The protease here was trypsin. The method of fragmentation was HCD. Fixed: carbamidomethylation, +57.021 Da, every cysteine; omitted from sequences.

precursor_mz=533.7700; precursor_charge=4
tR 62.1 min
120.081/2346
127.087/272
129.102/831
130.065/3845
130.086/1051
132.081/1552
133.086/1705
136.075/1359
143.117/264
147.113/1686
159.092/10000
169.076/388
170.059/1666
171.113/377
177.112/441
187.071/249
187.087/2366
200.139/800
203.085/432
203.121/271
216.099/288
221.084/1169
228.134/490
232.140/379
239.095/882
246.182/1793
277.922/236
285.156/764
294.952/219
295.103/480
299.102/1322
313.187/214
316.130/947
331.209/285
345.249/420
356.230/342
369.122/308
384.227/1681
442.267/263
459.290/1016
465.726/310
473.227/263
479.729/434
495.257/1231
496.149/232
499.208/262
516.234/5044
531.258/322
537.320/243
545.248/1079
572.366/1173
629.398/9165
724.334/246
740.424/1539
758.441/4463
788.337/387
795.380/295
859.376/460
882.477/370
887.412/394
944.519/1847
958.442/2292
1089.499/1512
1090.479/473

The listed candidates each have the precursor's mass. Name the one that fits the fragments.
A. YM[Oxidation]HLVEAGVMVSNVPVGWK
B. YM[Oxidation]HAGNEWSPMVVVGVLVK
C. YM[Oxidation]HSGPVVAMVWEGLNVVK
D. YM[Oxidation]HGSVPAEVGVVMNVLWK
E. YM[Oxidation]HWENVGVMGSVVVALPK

C

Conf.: secure, 99%
Fragment assignments: y1+ 147.113, y2+ 246.182, y3+ 345.249, y4+ 459.290, y5+ 572.366, y6+ 629.398, y7+ 758.441, y8+ 944.519, b7+ 788.337, b8+ 887.412, b9+ 958.442, b9++ 479.729, b10+ 1089.499, b10++ 545.248, y1-H2O+ 129.102, y1-NH3+ 130.086, y4-NH3+ 442.267, y7-H2O+ 740.424, internal VA-CO 143.117, internal VA 171.113, internal EG 187.071, internal LN-CO 200.139, internal AM 203.085, internal LN 228.134, internal GLN 285.156, internal NVV 313.187, internal WE 316.130, internal GLNV 384.227, imm(Y) 136.075, imm(W) 159.092